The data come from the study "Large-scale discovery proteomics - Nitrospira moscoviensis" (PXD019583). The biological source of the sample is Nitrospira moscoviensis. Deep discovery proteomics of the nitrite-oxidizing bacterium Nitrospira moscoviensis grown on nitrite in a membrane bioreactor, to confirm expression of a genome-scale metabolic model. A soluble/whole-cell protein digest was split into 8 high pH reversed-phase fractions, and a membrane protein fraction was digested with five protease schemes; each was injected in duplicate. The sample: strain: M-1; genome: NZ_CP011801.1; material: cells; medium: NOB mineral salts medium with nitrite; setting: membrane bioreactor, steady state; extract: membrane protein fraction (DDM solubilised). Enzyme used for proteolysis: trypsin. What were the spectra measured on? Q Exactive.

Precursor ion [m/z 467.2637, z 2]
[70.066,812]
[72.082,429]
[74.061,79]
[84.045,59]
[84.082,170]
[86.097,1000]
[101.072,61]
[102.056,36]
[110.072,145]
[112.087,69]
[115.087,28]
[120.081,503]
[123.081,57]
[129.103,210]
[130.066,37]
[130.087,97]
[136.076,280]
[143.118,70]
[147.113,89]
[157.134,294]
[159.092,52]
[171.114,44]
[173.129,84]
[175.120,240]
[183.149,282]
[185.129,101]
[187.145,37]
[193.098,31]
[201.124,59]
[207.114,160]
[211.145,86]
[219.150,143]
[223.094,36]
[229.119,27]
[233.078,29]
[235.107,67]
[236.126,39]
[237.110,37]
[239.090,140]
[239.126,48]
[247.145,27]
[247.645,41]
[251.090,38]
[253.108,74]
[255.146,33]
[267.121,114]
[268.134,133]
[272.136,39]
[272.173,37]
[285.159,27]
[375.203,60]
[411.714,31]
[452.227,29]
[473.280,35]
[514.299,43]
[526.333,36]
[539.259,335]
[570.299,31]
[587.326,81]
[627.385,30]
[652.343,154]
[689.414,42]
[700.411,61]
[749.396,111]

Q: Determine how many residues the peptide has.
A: Length: 8 residues.

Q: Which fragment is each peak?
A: P immonium 70.066; L/I immonium 86.097; R-17 immonium 112.087; Y immonium 136.076; a(2) 157.134; internal LS-28 173.129; y(1) 175.120; internal LP-28 183.149; b(2) 185.129; internal LS 201.124; internal LP 211.145; y(2)-17 272.136; y(6)(2+) 375.203; y(3) 452.227; y(4) 539.259; y(5) 652.343; y(6) 749.396

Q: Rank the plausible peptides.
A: ALPLSYNR - confident